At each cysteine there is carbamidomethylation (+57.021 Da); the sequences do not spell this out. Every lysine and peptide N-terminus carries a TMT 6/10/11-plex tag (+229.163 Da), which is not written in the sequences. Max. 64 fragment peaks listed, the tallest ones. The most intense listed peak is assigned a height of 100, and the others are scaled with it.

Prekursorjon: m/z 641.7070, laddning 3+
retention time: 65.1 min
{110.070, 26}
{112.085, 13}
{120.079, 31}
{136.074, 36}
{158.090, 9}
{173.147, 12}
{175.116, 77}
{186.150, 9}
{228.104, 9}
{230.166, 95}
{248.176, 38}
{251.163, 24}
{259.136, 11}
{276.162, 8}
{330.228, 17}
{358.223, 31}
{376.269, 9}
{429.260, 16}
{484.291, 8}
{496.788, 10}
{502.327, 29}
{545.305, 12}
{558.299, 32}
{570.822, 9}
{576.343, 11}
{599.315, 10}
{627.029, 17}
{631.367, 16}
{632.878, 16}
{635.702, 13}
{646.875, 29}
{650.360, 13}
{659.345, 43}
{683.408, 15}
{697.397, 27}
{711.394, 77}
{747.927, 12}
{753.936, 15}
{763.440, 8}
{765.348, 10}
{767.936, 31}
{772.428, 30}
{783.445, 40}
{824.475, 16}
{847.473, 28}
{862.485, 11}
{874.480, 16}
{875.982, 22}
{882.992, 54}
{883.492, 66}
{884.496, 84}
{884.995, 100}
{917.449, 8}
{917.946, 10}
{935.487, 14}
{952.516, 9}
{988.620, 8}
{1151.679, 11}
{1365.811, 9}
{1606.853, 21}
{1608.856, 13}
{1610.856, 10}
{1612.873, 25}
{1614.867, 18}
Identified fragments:
y_1	175.116
y_2	276.162
y_4	502.327
y_5	631.367
y_6	988.620
y_7	1151.679
y_7++	576.343
y_8++	632.878
y_9	1365.811
y_9++	683.408
y_10++	747.927
y_11++	783.445
b_1	358.223
b_2	429.260
b_3	558.299
b_4	659.345
b_5	772.428
b_6	935.487
b_7++	646.875
b_8++	711.394
b_9++	767.936
b_10++	824.475
y_1-NH3	158.090
y_2-NH3	259.136
a_1	330.228
parent-H2O+++	635.702
int. YKE	650.360
int. LYKE	763.440
imm. R-NH3	112.085
imm. Y	136.074
tag ion	230.166
Peptide call: QAETLYKEILTR, very strong
Share of listed intensity explained: 51% | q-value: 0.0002 | Stretches of unproven order: none

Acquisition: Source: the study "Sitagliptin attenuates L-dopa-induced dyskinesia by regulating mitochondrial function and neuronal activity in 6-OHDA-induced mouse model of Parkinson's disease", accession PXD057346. Sampled organism(s): Mus musculus. Sample details: run type: fraction series; material: striatum; mixed conditions: vehicle + L-dopa and sitagliptin + L-dopa; fraction: fraction 07. Enzyme: trypsin. The mass spectrometer used was Orbitrap Exploris 240, with HCD as the fragmentation method.